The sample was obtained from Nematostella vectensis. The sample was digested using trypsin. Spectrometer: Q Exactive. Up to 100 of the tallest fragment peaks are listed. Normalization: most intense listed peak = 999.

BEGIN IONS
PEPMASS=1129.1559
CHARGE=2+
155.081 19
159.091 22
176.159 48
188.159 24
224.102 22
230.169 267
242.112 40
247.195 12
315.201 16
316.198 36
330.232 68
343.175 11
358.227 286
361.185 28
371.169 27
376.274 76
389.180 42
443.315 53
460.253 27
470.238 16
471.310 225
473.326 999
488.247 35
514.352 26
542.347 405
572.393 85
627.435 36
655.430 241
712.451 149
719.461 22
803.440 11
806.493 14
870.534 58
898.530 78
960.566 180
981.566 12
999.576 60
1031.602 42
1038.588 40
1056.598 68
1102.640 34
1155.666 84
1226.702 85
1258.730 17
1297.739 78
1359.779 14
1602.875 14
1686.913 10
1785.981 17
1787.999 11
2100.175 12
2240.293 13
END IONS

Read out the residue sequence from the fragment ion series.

Given a precursor m/z of 1129.1559 and a charge of 2+, the neutral mass equals 2256.297 Da.

In the y series, reading runs from the C-terminus and begins at water plus a proton (19.018):
y1 376.274: +357.256 = K(+229.16)
y2 473.326: +97.052 = P
y3 572.393: +99.067 = V
y4 719.461: +147.068 = F
y5 806.493: +87.032 = S
y7 960.566: +154.073 = maybe G + P; order not shown
y8 1031.602: +71.036 = A
y9 1102.640: +71.038 = A
y ion 1258.730: +156.090 = maybe R, or G + V; order not shown
y ion 1359.779: +101.049 = T
y ion 1602.875: +243.096 = maybe D + Q, or E + N, or G + W; order not shown
The gap from the last y ion to the whole peptide (MH+) is 654.43, which corresponds to an unread stretch

b ions, from the N-terminus, starting at a proton (1.007):
b1 358.227: +357.220 = Q with the terminal +229.16
b2 471.310: +113.083 = L/I
b3 542.347: +71.037 = A
b4 655.430: +113.083 = L/I
b5 712.451: +57.021 = G
b6 898.530: +186.079 = W
b7 999.576: +101.046 = T
b8 1056.598: +57.022 = G
b9 1155.666: +99.068 = V
b10 1226.702: +71.036 = A
b11 1297.739: +71.037 = A

These singly charged ions give only part of the sequence: [+229.1629]-QLALGWTGVAA<154.073>SFVPK[+229.1629]. I and L are not distinguished.

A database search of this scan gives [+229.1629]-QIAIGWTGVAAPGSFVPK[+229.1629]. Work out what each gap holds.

154.073 Da is PG, whose residues add up to 154.074.
The peptide's calculated mass is 2256.304 Da.

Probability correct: 0.99
Fragment matches: 473.326 [y2] | 542.347 [b3] | 358.227 [b1] | 230.169 [cleaved tag] | 655.430 [b4] | 471.310 [b2] | 960.566 [y7] | 712.451 [b5] | 1226.702 [b10] | 572.393 [y3] | 1155.666 [b9] | 898.530 [b6] | 1297.739 [b11] | 376.274 [y1] | 1056.598 [b8] | 330.232 [a1] | 999.576 [b7] | 870.534 [a6] | 443.315 [a2] | 1031.602 [y8] | 389.180 [internal PGSF] | 242.112 [internal PGS] | 1038.588 [b8-H2O] | 627.435 [a4] | 488.247 [internal PGSFV] | 1102.640 [y9] | 514.352 [a3] | 224.102 [internal PGS-H2O] | 159.091 [immonium W] | 719.461 [y4] | 155.081 [internal PG] | 1258.730 [y11] | 1359.779 [y12] | 806.493 [y5] | 1602.875 [y14] | 981.566 [b7-H2O]